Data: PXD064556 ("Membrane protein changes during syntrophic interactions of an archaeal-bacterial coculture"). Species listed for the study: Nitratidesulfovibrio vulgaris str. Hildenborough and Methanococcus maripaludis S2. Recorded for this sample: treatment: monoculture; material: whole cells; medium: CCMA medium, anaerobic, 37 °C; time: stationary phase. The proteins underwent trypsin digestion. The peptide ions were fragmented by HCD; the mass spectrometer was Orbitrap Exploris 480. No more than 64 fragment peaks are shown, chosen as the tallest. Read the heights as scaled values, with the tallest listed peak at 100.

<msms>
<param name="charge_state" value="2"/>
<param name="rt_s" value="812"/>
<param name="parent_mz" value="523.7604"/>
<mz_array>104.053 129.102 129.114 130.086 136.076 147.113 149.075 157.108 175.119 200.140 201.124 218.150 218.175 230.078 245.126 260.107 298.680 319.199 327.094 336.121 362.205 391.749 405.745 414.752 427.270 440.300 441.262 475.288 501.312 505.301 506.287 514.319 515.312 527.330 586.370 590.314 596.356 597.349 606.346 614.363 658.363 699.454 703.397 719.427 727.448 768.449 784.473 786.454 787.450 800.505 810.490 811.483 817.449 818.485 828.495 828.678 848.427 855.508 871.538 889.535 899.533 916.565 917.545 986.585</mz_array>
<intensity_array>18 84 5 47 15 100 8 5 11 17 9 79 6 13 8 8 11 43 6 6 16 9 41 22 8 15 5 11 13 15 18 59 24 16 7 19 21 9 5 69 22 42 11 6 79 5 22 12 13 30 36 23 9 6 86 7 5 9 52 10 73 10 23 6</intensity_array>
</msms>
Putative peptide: DNNLDISQK (0.99)
Chemical formula: C42H71N13O18; Matched intensity: 21%; Bonds covered: 6 of 8; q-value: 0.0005; Source protein: Aminotransferase (MMP1072, Q6LYB9)
Annotated peaks: 147.113 y1, 362.205 y3, 475.288 y4, 590.314 y5, 703.397 y6, 817.449 y7, 230.078 b2, 129.102 y1-H2O, 130.086 y1-NH3, 327.094 b3-NH3
Likely interfering peptide: RAVISSLTAK, 2+, precursor 523.32. Ions: 218.150 y2, 319.199 y3, 440.300 b4, 527.330 b5, 606.346 y6, 614.363 b6, 719.427 y7, 727.448 b7, 828.495 b8, 889.535 y9, 899.533 b9